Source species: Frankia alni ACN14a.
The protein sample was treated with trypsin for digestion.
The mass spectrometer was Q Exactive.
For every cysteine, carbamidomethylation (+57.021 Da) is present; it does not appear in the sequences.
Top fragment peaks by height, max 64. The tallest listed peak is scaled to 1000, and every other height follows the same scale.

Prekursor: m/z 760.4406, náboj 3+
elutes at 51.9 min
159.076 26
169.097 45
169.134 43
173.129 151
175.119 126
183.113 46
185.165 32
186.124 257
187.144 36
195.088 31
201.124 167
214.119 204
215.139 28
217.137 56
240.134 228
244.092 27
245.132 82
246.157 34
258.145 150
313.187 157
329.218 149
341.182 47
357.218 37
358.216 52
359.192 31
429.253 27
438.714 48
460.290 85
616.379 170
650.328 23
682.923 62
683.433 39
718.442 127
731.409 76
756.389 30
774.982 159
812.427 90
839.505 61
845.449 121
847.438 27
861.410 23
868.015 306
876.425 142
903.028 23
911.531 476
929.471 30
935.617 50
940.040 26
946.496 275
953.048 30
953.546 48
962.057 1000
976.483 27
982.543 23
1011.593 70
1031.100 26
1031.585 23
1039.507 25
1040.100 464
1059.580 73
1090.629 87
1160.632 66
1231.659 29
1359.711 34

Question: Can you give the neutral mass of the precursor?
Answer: 2278.300 Da = 3 × (m/z − 1.00728).

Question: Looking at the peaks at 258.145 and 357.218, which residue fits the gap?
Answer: Gap: 99.073 | Match: valine (V) | Residue mass: 99.068

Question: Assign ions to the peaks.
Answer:
962.06  y19²⁺
911.53  y18²⁺
1040.10  y21²⁺
868.02  y17²⁺
240.13  b3-H2O
201.12  b2
774.98  y15²⁺
173.13  a2
258.15  b3
329.22  a4
718.44  y14²⁺
175.12  y1
1090.63  y22²⁺
1011.59  y20²⁺
682.92  y13²⁺
839.51  y16²⁺
953.55  y19-NH3²⁺
183.11  b2-H2O
169.10  int PA
357.22  b4
359.19  int TGVT
953.05  y19-H2O²⁺
159.08  int TG
1031.10  y21-H2O²⁺
1031.59  y21-NH3²⁺

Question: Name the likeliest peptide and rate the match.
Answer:
1. VTGVTSGEIASSVRPLPAGLVIR (99%)
Another precursor seems to contribute: NVVIDQSYGAATITNDGVTIAR (3+), giving b2 214.12, y2 246.16, b3 313.19, y4 460.29, y6 616.38, y7 731.41, b7 756.39, y8 845.45, y9 946.50, y10 1059.58, y11 1160.63, y12 1231.66